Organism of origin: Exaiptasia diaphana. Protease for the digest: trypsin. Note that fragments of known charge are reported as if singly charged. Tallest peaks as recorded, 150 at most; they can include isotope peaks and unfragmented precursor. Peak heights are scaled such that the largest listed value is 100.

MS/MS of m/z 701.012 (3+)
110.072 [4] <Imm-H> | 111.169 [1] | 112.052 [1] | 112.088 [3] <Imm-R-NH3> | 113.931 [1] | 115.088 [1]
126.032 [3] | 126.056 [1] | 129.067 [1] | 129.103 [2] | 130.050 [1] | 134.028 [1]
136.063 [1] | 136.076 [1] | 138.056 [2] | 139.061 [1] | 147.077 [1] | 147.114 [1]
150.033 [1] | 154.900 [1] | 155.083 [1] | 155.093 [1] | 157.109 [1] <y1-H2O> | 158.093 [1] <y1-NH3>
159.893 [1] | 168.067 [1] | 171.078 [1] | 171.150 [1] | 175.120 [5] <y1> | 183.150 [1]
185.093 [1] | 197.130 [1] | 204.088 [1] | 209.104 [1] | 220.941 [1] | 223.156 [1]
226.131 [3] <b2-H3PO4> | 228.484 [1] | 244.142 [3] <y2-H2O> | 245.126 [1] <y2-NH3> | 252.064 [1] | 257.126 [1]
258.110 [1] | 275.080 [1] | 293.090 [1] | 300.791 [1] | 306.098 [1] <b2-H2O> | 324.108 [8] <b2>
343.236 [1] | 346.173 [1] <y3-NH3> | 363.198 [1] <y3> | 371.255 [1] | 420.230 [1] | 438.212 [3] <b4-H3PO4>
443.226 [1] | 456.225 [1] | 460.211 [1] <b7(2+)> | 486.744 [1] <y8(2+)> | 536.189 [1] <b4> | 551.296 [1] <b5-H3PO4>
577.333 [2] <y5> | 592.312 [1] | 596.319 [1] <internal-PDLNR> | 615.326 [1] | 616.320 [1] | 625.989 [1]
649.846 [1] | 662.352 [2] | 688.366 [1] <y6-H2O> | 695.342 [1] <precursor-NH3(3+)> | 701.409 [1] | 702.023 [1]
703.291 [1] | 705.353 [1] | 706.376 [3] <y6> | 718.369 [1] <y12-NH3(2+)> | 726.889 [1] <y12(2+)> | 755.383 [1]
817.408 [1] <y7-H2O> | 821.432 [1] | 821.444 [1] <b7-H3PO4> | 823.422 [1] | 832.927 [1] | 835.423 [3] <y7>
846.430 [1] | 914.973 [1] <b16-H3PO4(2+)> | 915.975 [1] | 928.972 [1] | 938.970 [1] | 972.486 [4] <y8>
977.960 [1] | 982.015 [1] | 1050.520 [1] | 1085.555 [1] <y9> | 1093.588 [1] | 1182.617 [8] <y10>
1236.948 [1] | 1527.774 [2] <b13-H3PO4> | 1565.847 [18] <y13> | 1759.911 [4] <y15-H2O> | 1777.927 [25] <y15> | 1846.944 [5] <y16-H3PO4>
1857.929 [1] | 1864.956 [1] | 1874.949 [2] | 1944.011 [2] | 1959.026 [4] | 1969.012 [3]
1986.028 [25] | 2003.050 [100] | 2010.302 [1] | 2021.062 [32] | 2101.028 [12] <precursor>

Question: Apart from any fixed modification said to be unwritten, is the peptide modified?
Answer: Yes, it is modified: phosphorylation on S2.

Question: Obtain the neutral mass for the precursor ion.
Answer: With 1.00728 as the proton mass, (m/z − 1.00728) × 3 = 2100.014 Da.

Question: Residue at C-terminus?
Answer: Arginine (R)

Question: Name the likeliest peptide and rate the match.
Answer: RS(ph)PDLNRPIHEETITSR
Reliability: almost certain, 99%
Alternative assignments: -

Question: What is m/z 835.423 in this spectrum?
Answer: m/z 835.423 represents y7, namely the last 7 residues (EETITSR), charge 1+.